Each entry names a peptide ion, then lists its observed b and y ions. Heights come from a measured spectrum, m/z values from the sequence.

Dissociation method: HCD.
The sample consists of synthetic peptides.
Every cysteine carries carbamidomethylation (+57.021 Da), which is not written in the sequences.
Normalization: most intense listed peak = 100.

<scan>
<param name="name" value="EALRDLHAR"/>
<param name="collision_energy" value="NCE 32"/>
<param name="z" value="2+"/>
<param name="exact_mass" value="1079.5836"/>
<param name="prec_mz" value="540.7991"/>
<masses>175.119 201.087 246.156 383.215 418.225 453.743 476.278 496.299 585.299 611.326 698.383 835.442 906.479</masses>
<heights>88 12 25 12 25 12 100 100 88 38 12 25 50</heights>
<ann>"y1" "b2" "y2" "y3" "b7^2+" "b8^2+" "y8^2+" "y4" "b5" "y5" "b6" "b7" "b8"</ann>
</scan>

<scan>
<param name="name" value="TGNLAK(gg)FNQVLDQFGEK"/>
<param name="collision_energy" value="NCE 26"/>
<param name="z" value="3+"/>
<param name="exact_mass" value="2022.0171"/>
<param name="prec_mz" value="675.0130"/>
<masses>147.113 159.076 273.119 276.155 333.177 386.203 418.711 457.241 468.245 480.245 480.749 532.275 544.778 589.296 594.312 608.304 650.854 662.830 699.378 723.331 783.899 819.418 836.415 846.447 875.960 932.981 935.483 960.490 961.492 1063.542 1088.548 1177.585 1187.617 1324.653</masses>
<heights>5 17 52 2 13 25 11 21 4 12 11 4 34 4 15 13 2 5 12 45 19 37 100 8 11 8 31 4 7 7 6 5 2 6</heights>
<ann>"y1" "b2" "b3" "y2" "y3" "b4" "y7^2+" "b5" "y8^2+" "y4" "b8^2+" "y9^2+" "b9^2+" "y10^2+" "b10^2+" "y5" "b11^2+" "y11^2+" "b6" "y6" "y12^2+" "y13^2+" "y7" "b7" "y14^2+" "y15^2+" "y8" "b8" "y16^2+" "y9" "b9" "y10" "b10" "y11"</ann>
</scan>

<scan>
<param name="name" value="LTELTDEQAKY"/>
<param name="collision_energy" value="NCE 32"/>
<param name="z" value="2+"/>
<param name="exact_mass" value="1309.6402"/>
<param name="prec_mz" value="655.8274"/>
<masses>182.081 215.139 310.176 344.182 381.213 509.272 638.314 753.341 854.389 967.473 1096.516 1197.563</masses>
<heights>57 73 42 37 22 13 30 32 100 69 68 26</heights>
<ann>"y1" "b2" "y2" "b3" "y3" "y4" "y5" "y6" "y7" "y8" "y9" "y10"</ann>
</scan>

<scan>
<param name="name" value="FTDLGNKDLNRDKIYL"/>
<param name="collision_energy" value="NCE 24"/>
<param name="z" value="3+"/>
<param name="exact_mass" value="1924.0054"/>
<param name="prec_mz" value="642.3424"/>
<masses>132.102 249.123 295.165 364.150 408.249 461.261 477.234 517.803 536.344 575.317 637.828 639.364 695.341 696.386 724.896 759.389 781.438 815.931 838.952 889.476 891.421 897.463 921.515 1034.599 1149.626</masses>
<heights>14 42 50 33 2 2 5 37 3 4 3 6 4 8 62 26 37 48 100 36 12 16 2 2 2</heights>
<ann>"y1" "b2" "y2" "b3" "y3" "y7^2+" "b4" "y8^2+" "y4" "y9^2+" "b11^2+" "y10^2+" "b12^2+" "y11^2+" "y12^2+" "b13^2+" "y13^2+" "b14^2+" "y14^2+" "y15^2+" "b8" "b15^2+" "y7" "y8" "y9"</ann>
</scan>

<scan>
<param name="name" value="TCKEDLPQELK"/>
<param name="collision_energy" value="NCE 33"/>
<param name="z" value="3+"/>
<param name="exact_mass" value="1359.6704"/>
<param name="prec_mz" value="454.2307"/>
<masses>147.113 260.197 262.086 307.679 317.629 374.171 389.239 390.181 422.697 486.256 517.298 519.223 550.303 614.351 630.319 634.250 727.435 747.334 842.462 971.504</masses>
<heights>14 18 16 55 18 5 13 4 1 12 16 8 3 100 5 46 3 10 2 4</heights>
<ann>"y1" "y2" "b2" "y5^2+" "b5^2+" "b6^2+" "y3" "b3" "b7^2+" "y8^2+" "y4" "b4" "y9^2+" "y5" "y10^2+" "b5" "y6" "b6" "y7" "y8"</ann>
</scan>

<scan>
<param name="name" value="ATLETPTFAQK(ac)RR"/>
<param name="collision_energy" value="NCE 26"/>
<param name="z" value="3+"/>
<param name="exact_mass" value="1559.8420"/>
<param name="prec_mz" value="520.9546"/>
<masses>173.092 415.219 523.299 573.823 638.344 694.886 745.410</masses>
<heights>10 1 34 58 88 100 7</heights>
<ann>"b2" "b4" "y8^2+" "y9^2+" "y10^2+" "y11^2+" "y12^2+"</ann>
</scan>

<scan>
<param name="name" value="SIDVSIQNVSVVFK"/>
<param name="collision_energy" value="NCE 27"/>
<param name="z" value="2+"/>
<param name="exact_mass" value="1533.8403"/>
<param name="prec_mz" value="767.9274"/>
<masses>147.113 201.123 294.181 316.150 393.250 415.219 502.251 579.350 792.461 920.520 1033.604 1120.636 1219.704 1334.731</masses>
<heights>15 26 25 88 16 29 11 22 27 71 26 100 18 38</heights>
<ann>"y1" "b2" "y2" "b3" "y3" "b4" "b5" "y5" "y7" "y8" "y9" "y10" "y11" "y12"</ann>
</scan>

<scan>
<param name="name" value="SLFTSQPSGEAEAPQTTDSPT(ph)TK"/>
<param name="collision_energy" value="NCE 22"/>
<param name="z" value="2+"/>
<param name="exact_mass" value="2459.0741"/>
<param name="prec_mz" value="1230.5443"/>
<masses>449.239 613.259 664.330 829.334 848.415 898.883 930.382 962.912 1006.428 1034.479 1056.952 1130.486 1155.493 1226.530 1234.559 1305.596 1355.573 1426.610 1796.759</masses>
<heights>11 16 47 13 11 12 12 22 16 17 14 34 100 47 30 71 17 14 35</heights>
<ann>"b4" "y5" "b6" "y7" "b8" "y17^2+" "y8" "y18^2+" "y19^2+" "b10" "y20^2+" "y21^2+" "y10" "y11" "b12" "b13" "y12" "y13" "y17"</ann>
</scan>

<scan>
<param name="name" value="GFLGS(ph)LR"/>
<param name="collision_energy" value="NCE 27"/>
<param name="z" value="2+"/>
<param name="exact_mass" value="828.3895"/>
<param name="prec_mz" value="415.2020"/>
<masses>175.119 205.097 288.203 313.157 318.181 386.691 455.201 512.223 625.307 772.375</masses>
<heights>27 82 36 44 6 7 8 54 100 5</heights>
<ann>"y1" "b2" "y2" "y5^2+" "b3" "y6^2+" "y3" "y4" "y5" "y6"</ann>
</scan>